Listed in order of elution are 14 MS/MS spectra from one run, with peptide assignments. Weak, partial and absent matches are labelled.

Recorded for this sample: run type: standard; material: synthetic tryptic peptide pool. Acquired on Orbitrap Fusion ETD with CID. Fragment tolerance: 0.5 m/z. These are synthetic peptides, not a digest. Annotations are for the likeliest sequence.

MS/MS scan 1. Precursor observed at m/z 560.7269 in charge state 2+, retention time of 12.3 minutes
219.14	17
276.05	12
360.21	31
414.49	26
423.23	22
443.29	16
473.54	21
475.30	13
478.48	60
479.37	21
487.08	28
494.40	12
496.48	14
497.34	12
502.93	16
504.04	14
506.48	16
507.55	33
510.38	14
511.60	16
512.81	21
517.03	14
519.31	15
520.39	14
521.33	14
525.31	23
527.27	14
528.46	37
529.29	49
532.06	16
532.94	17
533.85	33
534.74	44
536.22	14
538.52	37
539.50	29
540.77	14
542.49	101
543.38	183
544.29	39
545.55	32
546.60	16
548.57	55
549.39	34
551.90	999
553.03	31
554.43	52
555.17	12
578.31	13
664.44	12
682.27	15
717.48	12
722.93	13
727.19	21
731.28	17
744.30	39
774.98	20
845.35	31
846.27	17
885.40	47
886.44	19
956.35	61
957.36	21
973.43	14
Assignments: y7 at 744.30 | y8 +T at 845.35 | y8^2 at 423.23 | y7-NH3 at 727.19 | b3-NH3 at 360.21 | b8-NH3 at 885.40 | b9-NH3 at 956.35 | precursor-H2O^2 at 551.90 | y8 13C at 846.27 | b8-NH3 13C at 886.44 | b9-NH3 13C at 957.36
ID: QFTGC[Carbamidomethyl]HGNAE (0.99)
Modified residues: carbamidomethylation on C5; Calculated mass: 1119.4404 Da; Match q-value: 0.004

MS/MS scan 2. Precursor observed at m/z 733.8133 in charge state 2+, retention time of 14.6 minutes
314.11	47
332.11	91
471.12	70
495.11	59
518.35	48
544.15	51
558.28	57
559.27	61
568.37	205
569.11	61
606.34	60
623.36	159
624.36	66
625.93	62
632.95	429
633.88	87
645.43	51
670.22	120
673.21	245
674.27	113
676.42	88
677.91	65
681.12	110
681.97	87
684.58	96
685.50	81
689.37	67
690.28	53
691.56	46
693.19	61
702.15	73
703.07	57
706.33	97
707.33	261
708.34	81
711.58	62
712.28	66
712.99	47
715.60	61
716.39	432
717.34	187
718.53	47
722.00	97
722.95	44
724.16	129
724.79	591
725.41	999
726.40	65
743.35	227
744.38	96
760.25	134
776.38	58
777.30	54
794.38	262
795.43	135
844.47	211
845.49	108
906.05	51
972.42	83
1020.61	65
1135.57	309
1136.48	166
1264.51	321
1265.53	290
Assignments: y3 +EPS at 332.11 | y6 +PED at 673.21 | y7 +S at 760.25 | b4 at 544.15 | b5 +Y at 707.33 | b6 +S at 794.38 | b9 +PED at 1135.57 | b9^2 at 568.37 | b10 +E at 1264.51 | b10^2 at 632.95 | y3-H2O at 314.11 | y5-H2O at 558.28 | b5-H2O at 689.37 | b6-H2O at 776.38 | precursor-H2O^2 at 724.79 | y6 13C at 674.27 | b5 13C at 708.34 | b6 13C at 795.43 | b9 13C at 1136.48 | b10 13C at 1265.53
ID: YSRHYSPEDEPS (0.99)
Modified residues: none; Calculated mass: 1465.6110 Da; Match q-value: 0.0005

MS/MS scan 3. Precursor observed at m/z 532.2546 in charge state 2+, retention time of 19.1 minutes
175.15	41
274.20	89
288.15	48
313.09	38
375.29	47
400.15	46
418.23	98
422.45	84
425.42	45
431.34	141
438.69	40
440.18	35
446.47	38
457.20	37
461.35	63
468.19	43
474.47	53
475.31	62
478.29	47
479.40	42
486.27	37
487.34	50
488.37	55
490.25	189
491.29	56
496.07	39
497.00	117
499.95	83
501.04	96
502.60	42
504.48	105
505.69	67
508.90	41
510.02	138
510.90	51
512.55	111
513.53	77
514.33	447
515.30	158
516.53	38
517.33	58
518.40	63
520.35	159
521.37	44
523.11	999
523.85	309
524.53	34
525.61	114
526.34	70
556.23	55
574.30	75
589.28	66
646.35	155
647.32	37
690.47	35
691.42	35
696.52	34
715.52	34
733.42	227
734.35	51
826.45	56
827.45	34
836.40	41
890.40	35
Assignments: y2 +LR at 288.15 | y3 +S at 375.29 | y4 +D at 490.25 | y5 +V at 589.28 | y6 +G at 646.35 | y7 +S at 733.42 | y8^2 +Q at 431.34 | b4 at 418.23 | b6 +GV at 574.30 | y8-H2O^2 at 422.45 | b3-H2O at 313.09 | b4-H2O at 400.15 | b5-H2O at 457.20 | b6-H2O at 556.23 | precursor-H2O^2 at 523.11 | y4 13C at 491.29 | y6 13C at 647.32 | y7 13C at 734.35
ID: DSQSGVDSLR (0.99)
Modified residues: none; Calculated mass: 1062.4942 Da; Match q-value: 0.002

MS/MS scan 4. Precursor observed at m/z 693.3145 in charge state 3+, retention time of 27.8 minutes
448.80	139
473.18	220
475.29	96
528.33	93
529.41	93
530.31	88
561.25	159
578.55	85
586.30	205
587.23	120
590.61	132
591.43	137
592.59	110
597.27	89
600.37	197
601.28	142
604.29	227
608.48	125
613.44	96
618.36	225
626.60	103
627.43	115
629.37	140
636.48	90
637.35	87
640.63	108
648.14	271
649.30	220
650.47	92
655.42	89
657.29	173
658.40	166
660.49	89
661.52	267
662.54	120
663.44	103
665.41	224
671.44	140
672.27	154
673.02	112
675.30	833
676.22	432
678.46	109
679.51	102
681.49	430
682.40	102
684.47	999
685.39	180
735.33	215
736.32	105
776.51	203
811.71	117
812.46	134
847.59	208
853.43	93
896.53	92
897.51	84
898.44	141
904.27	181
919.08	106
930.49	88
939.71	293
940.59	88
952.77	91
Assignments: y5 at 561.25 | y6 +S at 648.14 | y7 +S at 735.33 | y8 +Y at 898.44 | y14^2 at 776.51 | y16^2 +AA at 847.59 | y18^2 +AL at 939.71 | b10^2 at 475.29 | b13^2 +AC[Carbamidomethyl]Y at 672.27 | y7 13C at 736.32
ID: EAALAAGLHDAC[Carbamidomethyl]YSSDEAAR (0.99)
Modified residues: carbamidomethylation on C12; Calculated mass: 2076.9171 Da; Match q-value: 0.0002

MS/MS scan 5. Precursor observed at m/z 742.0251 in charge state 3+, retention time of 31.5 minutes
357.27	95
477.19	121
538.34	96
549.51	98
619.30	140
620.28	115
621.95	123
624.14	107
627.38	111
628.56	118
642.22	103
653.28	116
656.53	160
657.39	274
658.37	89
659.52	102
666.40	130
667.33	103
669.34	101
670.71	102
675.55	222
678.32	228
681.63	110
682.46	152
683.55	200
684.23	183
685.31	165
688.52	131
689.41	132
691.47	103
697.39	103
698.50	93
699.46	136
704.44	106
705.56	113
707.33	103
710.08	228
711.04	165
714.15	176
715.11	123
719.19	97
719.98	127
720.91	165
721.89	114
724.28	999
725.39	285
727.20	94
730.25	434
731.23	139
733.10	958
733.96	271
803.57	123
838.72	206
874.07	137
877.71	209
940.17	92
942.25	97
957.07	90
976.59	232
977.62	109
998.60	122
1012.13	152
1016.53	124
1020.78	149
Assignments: y4 at 477.19 | y6 +AA at 619.30 | y9 +DIE at 976.59 | y16^2 at 877.71 | b7 at 704.44 | b16^2 at 838.72 | b17^2 +A at 874.07 | y12^2 or b13^2 at 681.63 | y7-H2O or b14-NH3^2 at 730.25 | y9 13C at 977.62
ID: AIDAVPHGTQEQDIEAASSQR as its M+1 isotope (0.40); or AIDAVPHGTQEQ[Deamidated]DIEAASSQR (0.20); or AIDAVPHGTQ[Deamidated]EQDIEAASSQR (0.15)

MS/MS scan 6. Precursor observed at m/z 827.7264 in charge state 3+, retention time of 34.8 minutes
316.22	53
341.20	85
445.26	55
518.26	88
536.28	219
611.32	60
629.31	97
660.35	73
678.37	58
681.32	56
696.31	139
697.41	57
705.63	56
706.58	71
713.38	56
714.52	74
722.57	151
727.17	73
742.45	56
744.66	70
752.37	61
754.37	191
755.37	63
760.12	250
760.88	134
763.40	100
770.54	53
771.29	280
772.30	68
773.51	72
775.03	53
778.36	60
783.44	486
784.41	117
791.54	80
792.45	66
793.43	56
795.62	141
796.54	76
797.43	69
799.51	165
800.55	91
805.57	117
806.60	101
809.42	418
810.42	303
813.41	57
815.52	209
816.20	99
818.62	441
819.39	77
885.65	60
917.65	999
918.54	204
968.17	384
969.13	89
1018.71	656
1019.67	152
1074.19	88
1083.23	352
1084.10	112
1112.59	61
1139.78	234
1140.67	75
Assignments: y4 at 611.32 | y6 +M[Oxidation]G at 815.52 | y12^2 at 775.03 | y13^2 +S at 818.62 | y15^2 +PT at 917.65 | y16^2 +T at 968.17 | y17^2 +T at 1018.71 | y18^2 +E at 1083.23 | y18^3 at 722.57 | y19^2 +L at 1139.78 | b3 +MAL at 316.22 | b4 +E at 445.26 | y13-H2O^2 at 809.42 | y18-H2O^2 at 1074.19 | b6-H2O at 629.31 | a5 at 518.26 | y19^3 or b14-H2O^2 at 760.12
ID: MALETTPTSAFLHHQM[Oxidation]GLC[Carbamidomethyl]YR as its M+1 isotope (0.99)
Modified residues: oxidation on M16 and carbamidomethylation on C19; Calculated mass: 2479.1447 Da; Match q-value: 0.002

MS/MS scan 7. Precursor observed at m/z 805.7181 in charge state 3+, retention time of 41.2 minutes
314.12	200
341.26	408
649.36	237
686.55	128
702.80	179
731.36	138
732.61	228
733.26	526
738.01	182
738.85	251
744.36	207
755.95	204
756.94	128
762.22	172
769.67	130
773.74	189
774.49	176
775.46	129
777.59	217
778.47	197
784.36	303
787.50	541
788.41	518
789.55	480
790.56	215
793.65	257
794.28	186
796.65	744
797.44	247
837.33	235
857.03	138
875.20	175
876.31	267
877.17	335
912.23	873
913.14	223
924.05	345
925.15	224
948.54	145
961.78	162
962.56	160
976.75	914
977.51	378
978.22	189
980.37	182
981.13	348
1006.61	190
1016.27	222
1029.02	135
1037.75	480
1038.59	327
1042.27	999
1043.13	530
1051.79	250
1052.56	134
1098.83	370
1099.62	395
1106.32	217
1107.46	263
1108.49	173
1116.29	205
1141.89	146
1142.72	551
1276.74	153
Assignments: y3 +PPK at 341.26 | y13^2 at 755.95 | y16^2 +AQI at 912.23 | y17^2 +E at 976.75 | y18^2 +M at 1042.27 | y19^2 +L at 1098.83 | b17^2 at 980.37 | b18^2 +D at 1037.75 | b3-H2O at 314.12 | y15^2 or a8 at 876.31
ID: MSLMEAQIDTNVEHM[Oxidation]IVDPPK as its M+1 isotope (0.75); or MSLMEAQ[Deamidated]IDTNVEHM[Oxidation]IVDPPK (0.10)
Either deamidation, or the instrument picked a heavier isotope.

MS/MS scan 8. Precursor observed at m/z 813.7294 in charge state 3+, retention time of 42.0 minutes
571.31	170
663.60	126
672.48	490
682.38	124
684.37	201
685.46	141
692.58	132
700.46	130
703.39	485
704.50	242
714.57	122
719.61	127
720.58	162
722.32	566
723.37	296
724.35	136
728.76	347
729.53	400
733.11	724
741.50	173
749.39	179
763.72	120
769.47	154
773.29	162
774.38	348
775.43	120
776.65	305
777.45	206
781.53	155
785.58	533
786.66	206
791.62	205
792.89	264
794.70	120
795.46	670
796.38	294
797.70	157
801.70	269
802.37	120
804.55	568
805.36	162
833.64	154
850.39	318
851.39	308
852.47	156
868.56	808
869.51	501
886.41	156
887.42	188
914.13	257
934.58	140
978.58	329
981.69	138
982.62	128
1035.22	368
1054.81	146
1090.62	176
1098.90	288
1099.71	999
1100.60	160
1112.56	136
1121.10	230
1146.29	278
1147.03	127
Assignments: y6 at 703.39 | y7 +A at 774.38 | y8 +I at 887.42 | y14^2 at 792.89 | y16^2 +EL at 914.13 | y17^2 +E at 978.58 | y18^2 +L at 1035.22 | y19^2 +E at 1099.71 | b12^2 at 719.61 | b14^2 +DI at 833.64 | y6 13C at 704.50 | y7 13C at 775.43
ID: LQELEELNMHLSDIAPNDTTR (0.99)
Modified residues: none; Calculated mass: 2438.1748 Da; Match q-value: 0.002

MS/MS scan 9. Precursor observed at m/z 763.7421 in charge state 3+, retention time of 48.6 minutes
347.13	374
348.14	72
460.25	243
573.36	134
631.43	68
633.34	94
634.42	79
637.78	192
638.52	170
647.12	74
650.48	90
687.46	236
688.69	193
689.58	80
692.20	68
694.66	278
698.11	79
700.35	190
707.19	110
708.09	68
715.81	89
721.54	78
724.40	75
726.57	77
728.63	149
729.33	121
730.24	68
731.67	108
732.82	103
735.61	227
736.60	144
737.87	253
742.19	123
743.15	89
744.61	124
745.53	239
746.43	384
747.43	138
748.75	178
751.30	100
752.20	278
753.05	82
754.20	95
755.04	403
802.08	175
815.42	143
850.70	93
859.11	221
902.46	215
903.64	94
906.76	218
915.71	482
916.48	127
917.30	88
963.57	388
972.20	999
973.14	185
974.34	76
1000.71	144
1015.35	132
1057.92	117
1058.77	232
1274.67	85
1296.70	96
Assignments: y3 +GDR at 347.13 | y4 +I at 460.25 | y5 +L at 573.36 | y6 +N at 687.46 | y7 +Q at 815.42 | y8 +S at 902.46 | y9 +L at 1015.35 | y13^2 at 751.30 | b11 at 1274.67 | b11^2 at 637.78 | b12^2 +L at 694.66 | b13^2 +S at 737.87 | b14^2 +Q at 802.08 | b15^2 +N at 859.11 | b16^2 +L at 915.71 | b17^2 +I at 972.20 | b18^2 +G at 1000.71 | b19^2 +D at 1057.92 | y8 13C at 903.64
ID: LLDHPVLEELDLSQNLIGDR (0.99)
Modified residues: none; Calculated mass: 2288.2012 Da; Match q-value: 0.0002

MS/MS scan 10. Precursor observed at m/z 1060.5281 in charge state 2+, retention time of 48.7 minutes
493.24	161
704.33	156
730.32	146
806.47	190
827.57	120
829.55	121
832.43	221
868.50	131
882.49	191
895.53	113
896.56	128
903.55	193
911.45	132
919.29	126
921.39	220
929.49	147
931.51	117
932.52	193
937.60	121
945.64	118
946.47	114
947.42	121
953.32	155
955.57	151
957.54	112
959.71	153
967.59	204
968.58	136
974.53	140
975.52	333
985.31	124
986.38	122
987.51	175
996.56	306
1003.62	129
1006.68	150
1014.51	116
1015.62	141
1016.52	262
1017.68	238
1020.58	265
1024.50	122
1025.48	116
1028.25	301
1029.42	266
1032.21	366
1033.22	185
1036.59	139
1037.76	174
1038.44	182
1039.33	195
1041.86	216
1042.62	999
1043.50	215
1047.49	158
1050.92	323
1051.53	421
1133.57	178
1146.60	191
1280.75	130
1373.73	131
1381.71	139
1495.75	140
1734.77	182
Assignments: y4 at 493.24 | y7 +SLI at 806.47 | y8 +D at 921.39 | y9 +V at 1020.58 | y10 +L at 1133.57 | y11 +F at 1280.75 | y12 +T at 1381.71 | y13 +N at 1495.75 | y16 +PAA at 1734.77 | y17^2 +S at 911.45 | b10 at 987.51 | precursor-H2O^2 at 1051.53
ID: PNSSPAANTFLVDSLISAC[Carbamidomethyl]R (0.99)
Modified residues: carbamidomethylation on C19; Calculated mass: 2119.0368 Da; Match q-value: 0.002

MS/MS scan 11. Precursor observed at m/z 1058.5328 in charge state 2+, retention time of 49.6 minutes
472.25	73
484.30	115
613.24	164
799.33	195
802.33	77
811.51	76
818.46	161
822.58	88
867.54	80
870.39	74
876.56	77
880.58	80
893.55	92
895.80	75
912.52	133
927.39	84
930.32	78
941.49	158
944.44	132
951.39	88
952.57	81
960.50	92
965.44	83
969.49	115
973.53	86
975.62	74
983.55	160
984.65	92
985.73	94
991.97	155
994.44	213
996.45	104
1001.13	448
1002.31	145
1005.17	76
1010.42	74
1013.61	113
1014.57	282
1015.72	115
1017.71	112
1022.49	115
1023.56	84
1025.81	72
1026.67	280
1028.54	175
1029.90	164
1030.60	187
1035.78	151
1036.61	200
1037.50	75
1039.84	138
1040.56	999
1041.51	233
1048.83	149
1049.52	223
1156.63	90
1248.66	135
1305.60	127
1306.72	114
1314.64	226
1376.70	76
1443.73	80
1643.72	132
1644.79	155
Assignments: y7 at 941.49 | y8 +S at 1028.54 | y9 +Q at 1156.63 | y11 +GT at 1314.64 | y12 +E at 1443.73 | y14 +SL at 1643.72 | y14^2 at 822.58 | y15^2 +F at 895.80 | y17^2 +PI at 1001.13 | b7 at 802.33 | b9 +GT at 960.50 | y8-H2O at 1010.42 | precursor-H2O^2 at 1049.52 | y14 13C at 1644.79
ID: DPIFSLEGTQSPLHWNFK (0.99)
Modified residues: none; Calculated mass: 2115.0425 Da; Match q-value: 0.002

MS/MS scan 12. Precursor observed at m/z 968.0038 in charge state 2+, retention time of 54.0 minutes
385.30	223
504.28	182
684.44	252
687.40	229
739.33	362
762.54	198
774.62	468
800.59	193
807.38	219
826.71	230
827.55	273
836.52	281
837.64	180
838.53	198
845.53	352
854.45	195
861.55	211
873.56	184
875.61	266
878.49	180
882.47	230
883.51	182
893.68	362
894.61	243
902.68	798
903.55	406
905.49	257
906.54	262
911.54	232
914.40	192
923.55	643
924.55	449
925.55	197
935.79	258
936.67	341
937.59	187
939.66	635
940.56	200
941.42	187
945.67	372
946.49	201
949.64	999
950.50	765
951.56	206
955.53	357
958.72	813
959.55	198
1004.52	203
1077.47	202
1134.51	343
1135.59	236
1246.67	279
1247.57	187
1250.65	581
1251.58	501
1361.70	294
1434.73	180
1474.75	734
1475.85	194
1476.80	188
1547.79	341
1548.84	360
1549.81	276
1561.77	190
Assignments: b7 at 762.54 | b8 +L at 875.61 | b9 +E at 1004.52 | b11 +EL at 1246.67 | b12 +D at 1361.70 | b13 +L at 1474.75 | b14 +S at 1561.77 | b15^2 +Q at 845.53 | b16^2 +N at 902.68 | y8-NH3 at 914.40 | precursor-H2O^2 at 958.72 | b11 13C at 1247.57 | b13 13C at 1475.85
ID: SLLDHPVLEELDLSQNL (0.98)
Modified residues: none; Calculated mass: 1933.9997 Da; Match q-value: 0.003

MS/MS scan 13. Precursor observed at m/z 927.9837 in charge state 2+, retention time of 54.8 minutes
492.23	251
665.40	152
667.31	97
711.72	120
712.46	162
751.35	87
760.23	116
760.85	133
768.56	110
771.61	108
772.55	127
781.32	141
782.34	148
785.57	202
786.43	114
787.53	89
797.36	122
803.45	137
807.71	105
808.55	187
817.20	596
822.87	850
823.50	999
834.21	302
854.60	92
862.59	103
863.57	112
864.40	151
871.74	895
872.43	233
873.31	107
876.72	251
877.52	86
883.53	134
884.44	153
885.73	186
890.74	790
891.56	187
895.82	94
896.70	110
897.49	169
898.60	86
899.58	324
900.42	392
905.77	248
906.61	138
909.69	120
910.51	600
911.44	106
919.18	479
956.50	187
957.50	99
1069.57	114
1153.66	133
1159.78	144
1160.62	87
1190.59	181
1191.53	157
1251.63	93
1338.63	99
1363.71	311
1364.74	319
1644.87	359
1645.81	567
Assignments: y5 at 492.23 | y9 at 956.50 | y11 +PH at 1190.59 | y15 at 1644.87 | y15^2 at 822.87 | y16^2 +P at 871.74 | b6 at 665.40 | b8 +PH at 899.58 | b10 +PY at 1159.78 | b12 +GF at 1363.71 | b15^2 +PTA at 817.20 | b16^2 +F at 890.74 | precursor-H2O^2 at 919.18 | y9 13C at 957.50 | b10 13C at 1160.62 | y11 13C at 1191.53 | b12 13C at 1364.74
ID: LPPPLFPHPYGFPTAFG (0.99)
Modified residues: none; Calculated mass: 1853.9505 Da; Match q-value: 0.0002

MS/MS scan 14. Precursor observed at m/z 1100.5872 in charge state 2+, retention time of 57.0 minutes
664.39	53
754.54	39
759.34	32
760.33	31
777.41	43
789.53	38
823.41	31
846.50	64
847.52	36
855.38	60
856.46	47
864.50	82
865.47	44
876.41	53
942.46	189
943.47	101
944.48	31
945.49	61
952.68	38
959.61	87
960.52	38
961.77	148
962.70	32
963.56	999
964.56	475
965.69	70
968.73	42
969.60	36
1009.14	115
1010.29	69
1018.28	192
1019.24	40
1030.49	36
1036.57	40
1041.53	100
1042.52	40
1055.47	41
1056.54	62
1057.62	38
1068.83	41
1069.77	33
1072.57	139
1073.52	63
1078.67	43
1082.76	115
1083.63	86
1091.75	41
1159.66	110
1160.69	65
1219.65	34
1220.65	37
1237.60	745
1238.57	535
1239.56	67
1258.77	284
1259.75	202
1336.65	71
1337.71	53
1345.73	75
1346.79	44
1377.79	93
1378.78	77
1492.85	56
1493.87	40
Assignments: y7 at 855.38 | y8 +S at 942.46 | y9 +V at 1041.53 | y11 +PV at 1237.60 | y12 +V at 1336.65 | b7 at 664.39 | b9 +SL at 864.50 | b10 +V at 963.56 | b12 +PV at 1159.66 | b13 +V at 1258.77 | b14 +S at 1345.73 | b15 +F at 1492.85 | b19^2 at 961.77 | b20^2 +L at 1018.28 | y11-H2O at 1219.65 | y11-NH3 at 1220.65 | b9-H2O at 846.50 | b10-H2O at 945.49 | b9 13C at 865.47 | y8 13C at 943.47 | b10 13C at 964.56 | b12 13C at 1160.69 | y11 13C at 1238.57 | b13 13C at 1259.75 | y12 13C at 1337.71 | b14 13C at 1346.79 | b15 13C at 1493.87
ID: IALTHGASLVPVVSFGENELF (0.90)
Modified residues: none; Calculated mass: 2199.1576 Da; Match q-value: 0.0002